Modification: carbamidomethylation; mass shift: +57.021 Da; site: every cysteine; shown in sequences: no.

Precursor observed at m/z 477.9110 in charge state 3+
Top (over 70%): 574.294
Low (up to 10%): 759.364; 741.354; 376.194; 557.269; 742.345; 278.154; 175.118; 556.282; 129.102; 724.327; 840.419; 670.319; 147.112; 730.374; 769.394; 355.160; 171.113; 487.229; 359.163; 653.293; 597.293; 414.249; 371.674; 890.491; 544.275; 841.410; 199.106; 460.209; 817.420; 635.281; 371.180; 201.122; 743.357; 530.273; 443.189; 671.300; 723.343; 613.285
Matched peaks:
175.118 → y1
376.194 → y3
574.294 → y5
730.374 → y7
817.420 → y8
544.275 → b5
759.364 → b8
359.163 → y3-NH3
460.209 → y4-NH3
556.282 → y5-H2O
557.269 → y5-NH3
355.160 → b3-NH3
597.293 → b6-H2O
741.354 → b8-H2O
742.345 → b8-NH3
371.180 → b8-H2O(2+)
371.674 → b8-NH3(2+)
840.419 → b9-H2O
841.410 → b9-NH3
171.113 → int. PT-CO
199.106 → int. PT
Match: QKDTAASGVPTSNR
Conf.: almost certain
Competing matches: none close
Calculated monoisotopic mass: 1430.7114 Da
Error: -0.1 ppm
Matched intensity: 83%
Bonds covered: 7 of 13
Residues whose order the peaks leave open: Q1-A5, P10-T11, S12-N13

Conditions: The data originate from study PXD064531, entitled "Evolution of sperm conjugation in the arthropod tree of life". Sample conditions: organism: Cuerna striata; material: spermatostyles (pooled from several males); extract: SDS-PAGE gel slice, in-gel tryptic digest; fraction: gel slice 2. The proteins were cleaved with trypsin. The measurements were made on Orbitrap Fusion Lumos.